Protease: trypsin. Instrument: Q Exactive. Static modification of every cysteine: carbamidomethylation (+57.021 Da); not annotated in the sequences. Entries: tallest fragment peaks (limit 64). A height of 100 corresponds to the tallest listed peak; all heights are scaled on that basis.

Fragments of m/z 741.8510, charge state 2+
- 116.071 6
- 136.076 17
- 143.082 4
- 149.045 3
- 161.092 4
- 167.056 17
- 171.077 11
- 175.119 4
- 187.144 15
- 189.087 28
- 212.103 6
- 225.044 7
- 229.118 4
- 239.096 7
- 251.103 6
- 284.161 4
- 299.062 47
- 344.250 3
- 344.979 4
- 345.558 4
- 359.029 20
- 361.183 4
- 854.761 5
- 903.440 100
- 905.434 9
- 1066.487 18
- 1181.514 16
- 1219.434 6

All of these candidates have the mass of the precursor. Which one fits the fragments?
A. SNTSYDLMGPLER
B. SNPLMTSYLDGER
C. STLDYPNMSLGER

C, that is, STLDYPNMSLGER. Matched b and y ions: 1 for A, 2 for B and 6 for C.

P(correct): 0.99
Interpreted peaks:
136.08  immonium Y
161.09  a2
171.08  b2-H2O
175.12  y1
189.09  b2
212.10  int(PN)
229.12  int(LD)
284.16  b3-H2O
361.18  y3
903.44  y8
1066.49  y9
1181.51  y10